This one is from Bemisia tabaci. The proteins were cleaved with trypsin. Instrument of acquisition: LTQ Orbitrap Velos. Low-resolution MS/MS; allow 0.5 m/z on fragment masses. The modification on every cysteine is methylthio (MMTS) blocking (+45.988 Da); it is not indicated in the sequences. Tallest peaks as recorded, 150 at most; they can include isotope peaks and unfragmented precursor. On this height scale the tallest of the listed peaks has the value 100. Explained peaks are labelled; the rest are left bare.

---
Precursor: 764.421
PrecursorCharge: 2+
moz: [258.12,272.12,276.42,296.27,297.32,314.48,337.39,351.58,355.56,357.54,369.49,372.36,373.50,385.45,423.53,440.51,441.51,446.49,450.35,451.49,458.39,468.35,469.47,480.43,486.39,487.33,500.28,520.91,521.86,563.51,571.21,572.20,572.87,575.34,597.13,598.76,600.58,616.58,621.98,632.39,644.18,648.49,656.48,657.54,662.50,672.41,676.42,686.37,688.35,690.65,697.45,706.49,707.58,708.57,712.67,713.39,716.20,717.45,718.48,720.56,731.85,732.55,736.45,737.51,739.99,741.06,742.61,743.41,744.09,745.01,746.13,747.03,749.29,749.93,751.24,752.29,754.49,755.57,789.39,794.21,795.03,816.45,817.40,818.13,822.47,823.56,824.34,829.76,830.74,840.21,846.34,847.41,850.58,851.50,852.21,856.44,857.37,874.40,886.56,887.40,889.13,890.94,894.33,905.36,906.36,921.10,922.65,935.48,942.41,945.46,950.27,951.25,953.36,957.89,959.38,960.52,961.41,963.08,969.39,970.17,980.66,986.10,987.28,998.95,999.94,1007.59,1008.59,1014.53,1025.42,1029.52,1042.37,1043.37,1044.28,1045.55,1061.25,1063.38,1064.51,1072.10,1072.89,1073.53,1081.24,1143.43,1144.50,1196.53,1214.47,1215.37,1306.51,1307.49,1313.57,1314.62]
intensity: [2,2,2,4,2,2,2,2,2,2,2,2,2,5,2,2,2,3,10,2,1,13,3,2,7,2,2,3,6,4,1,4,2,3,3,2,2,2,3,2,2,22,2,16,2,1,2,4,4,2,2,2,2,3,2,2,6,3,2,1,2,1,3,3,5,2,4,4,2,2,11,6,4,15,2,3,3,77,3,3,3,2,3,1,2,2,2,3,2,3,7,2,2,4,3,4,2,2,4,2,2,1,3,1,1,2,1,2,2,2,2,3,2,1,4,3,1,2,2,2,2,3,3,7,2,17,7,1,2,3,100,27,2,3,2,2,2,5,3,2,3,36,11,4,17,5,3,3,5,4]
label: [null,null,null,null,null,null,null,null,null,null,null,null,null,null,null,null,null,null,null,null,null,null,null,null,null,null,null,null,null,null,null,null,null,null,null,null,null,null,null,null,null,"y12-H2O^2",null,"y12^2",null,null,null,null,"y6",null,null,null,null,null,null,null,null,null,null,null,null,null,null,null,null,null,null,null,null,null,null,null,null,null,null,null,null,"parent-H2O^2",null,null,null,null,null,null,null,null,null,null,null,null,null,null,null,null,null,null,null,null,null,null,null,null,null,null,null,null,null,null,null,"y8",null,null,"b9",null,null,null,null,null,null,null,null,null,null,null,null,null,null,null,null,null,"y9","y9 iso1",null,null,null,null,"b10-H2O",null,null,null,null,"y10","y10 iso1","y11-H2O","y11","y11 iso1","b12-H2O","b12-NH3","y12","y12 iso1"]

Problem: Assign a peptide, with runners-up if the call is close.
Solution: ITVATPEQLEELGK (99%)